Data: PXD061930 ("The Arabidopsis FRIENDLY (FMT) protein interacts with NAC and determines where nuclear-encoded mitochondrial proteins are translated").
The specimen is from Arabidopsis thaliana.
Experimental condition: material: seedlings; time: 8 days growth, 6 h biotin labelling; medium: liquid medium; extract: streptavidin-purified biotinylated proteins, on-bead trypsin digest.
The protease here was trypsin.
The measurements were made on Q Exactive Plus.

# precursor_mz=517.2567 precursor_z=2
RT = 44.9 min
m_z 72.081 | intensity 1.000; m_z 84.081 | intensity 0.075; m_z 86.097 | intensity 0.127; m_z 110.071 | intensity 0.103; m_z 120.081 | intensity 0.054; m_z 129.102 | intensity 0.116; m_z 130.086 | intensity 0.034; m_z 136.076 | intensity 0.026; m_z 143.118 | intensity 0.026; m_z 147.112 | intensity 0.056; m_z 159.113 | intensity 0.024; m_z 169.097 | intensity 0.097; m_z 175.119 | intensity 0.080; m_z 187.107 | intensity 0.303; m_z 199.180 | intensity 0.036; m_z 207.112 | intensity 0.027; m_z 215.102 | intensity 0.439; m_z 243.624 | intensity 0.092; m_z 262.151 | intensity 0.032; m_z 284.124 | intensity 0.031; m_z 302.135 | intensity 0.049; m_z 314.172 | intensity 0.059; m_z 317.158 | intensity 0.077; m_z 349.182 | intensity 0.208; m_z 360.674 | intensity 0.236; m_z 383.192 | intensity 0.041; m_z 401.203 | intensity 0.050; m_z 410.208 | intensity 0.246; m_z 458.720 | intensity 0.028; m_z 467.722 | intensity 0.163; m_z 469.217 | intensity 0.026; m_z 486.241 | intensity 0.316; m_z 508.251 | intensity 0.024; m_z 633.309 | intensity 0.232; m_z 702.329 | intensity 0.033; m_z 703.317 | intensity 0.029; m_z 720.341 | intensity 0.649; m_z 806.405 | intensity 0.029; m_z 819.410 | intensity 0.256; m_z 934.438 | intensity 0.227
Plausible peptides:
1. VDVSFHSSR 99%
Modified residues: none
Calculated monoisotopic mass: 1032.4989 Da
Precursor mass error: -0.0 ppm
Bonds covered: 8 of 8
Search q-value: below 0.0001
Precursor neutral mass: 1032.499 Da
Order not fixed by the main ion series: none
Labelled peaks: 72.081 [imm V], 110.071 [imm H], 120.081 [imm F], 175.119 [y(1)], 187.107 [a(2)], 215.102 [b(2)], 243.624 [y(4)(2+)], 262.151 [y(2)], 284.124 [int DVS-H2O], 302.135 [int DVS], 314.172 [b(3)], 317.158 [y(5)(2+)], 349.182 [y(3)], 360.674 [y(6)(2+)], 383.192 [b(4)-H2O], 401.203 [b(4)], 410.208 [y(7)(2+)], 458.720 [y(8)-H2O(2+)], 467.722 [y(8)(2+)], 469.217 [y(4)-NH3], 486.241 [y(4)], 508.251 [precursor-H2O(2+)], 633.309 [y(5)], 702.329 [y(6)-H2O], 703.317 [y(6)-NH3], 720.341 [y(6)], 819.410 [y(7)], 934.438 [y(8)]